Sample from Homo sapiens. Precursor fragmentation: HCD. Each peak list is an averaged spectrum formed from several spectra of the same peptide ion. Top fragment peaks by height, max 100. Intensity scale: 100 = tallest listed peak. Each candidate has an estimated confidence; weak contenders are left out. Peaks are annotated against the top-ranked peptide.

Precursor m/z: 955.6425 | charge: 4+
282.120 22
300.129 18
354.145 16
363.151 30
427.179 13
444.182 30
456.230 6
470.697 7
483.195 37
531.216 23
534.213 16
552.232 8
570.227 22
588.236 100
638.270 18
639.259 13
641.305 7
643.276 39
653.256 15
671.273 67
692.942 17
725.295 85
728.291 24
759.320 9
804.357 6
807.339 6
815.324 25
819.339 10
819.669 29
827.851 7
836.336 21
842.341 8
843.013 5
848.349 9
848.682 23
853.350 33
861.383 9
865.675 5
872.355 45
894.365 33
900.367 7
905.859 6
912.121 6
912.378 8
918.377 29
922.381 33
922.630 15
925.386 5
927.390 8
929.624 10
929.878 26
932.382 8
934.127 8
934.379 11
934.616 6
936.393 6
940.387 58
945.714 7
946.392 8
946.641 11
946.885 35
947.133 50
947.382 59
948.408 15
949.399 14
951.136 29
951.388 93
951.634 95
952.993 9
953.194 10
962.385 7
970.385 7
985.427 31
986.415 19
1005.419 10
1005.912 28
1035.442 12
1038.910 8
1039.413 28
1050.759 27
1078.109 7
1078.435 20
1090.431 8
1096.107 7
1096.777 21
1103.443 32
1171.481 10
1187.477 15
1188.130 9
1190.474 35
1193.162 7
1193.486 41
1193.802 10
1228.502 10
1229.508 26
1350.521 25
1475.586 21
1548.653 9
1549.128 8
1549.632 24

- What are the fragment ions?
  282.12 is y3-H2O; 300.13 is y3; 354.15 is y8-H2O(2+); 363.15 is y8(2+); 427.18 is y9(2+); 444.18 is y5; 470.70 is y10(2+); 531.22 is y6; 534.21 is b6; 552.23 is y11(2+); 570.23 is y7-H2O; 588.24 is y7; 639.26 is y13(2+); 643.28 is a7; 653.26 is b7-H2O; 671.27 is b7; 692.94 is y21(3+); 725.30 is y8; 728.29 is b8; 815.32 is b9; 819.34 is b26(3+); 836.34 is y9-NH3; 848.35 is b27(3+); 848.68 is b27(3+) iso1; 853.35 is y9; 872.36 is b10; 905.86 is y19(2+); 912.12 is y38(4+); 912.38 is y38(4+) iso1; 922.38 is y10-H2O; 932.38 is b20-NH3(2+); 940.39 is y10; 945.71 is y29(3+); 951.14 is precursor-H2O(4+); 951.39 is precursor-NH3(4+); 951.63 is precursor-NH3(4+) iso1; 970.39 is y20(2+); 985.43 is b11; 986.42 is b11 iso1; 1005.42 is b21(2+); 1038.91 is y21(2+); 1078.11 is b33(3+); 1078.44 is b33(3+) iso1; 1096.11 is y34(3+); 1103.44 is y11; 1171.48 is b13; 1190.47 is y12; 1193.16 is b38(3+); 1228.50 is b26(2+); 1350.52 is b29-NH3(2+); 1475.59 is y15-NH3; 1549.63 is b17

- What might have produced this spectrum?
  SSSSGQHGSGLGESSGFGHHESSSGQSSSYSQHGSGSGHS (99%)